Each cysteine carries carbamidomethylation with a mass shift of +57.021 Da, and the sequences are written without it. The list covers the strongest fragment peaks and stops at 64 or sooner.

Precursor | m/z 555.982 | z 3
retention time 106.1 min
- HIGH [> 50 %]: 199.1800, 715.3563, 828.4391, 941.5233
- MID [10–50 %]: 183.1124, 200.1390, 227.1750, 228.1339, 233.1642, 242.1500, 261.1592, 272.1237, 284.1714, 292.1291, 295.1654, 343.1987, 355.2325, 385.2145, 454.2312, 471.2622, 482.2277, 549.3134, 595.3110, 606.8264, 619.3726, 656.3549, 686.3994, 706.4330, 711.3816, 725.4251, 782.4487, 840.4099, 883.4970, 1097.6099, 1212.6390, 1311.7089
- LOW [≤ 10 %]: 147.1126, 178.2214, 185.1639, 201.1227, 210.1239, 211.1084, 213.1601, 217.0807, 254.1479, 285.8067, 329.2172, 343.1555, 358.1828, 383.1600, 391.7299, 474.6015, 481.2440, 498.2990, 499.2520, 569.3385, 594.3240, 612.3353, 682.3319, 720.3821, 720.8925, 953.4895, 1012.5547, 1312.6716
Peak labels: 147.11: y1 +K; 284.17: y2 +H; 385.21: y3 +T; 498.30: y4 +L; 715.36: y6 +CG; 358.18: y6++; 828.44: y7 +L; 941.52: y8 +I; 471.26: y8++; 1097.61: y10 +GV; 549.31: y10++; 1212.64: y11 +D; 606.83: y11++; 1311.71: y12 +V; 656.35: y12++; 720.38: y13++ +Q; 227.18: b2 +LL; 355.23: b3 +Q; 569.34: b5 +VD; 725.43: b7 +GV; 711.38: y13-H2O++; 199.18: a2; 185.16: internal-VI-CO; 200.14: internal-QV-CO; 213.16: internal-VI; 228.13: internal-QV; 242.15: internal-LQ; 272.12: internal-VDG
Best candidate: LLQVDGVILCGLTHK
Confidence: firm
PTMs: only the fixed ones; Elemental formula: C74H128N20O21S; Monoisotopic mass: 1664.9284 Da; Share of listed intensity explained: 64%; Bonds covered: 11 of 14; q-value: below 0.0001; Measured neutral mass: 1664.924 Da; Residues the ladder does not order: G6-V7, C10-G11

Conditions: The origin of the sample is Homo sapiens. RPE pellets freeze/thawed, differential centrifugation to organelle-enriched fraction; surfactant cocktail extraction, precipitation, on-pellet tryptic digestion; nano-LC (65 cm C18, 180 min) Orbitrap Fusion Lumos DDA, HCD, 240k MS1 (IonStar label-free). Experimental condition: material: retinal pigment epithelium, organelle-enriched fraction; clinical group: early AMD (Minnesota Grading System stage 2). Proteins were subjected to digestion with trypsin. Data were collected on Orbitrap Fusion Lumos.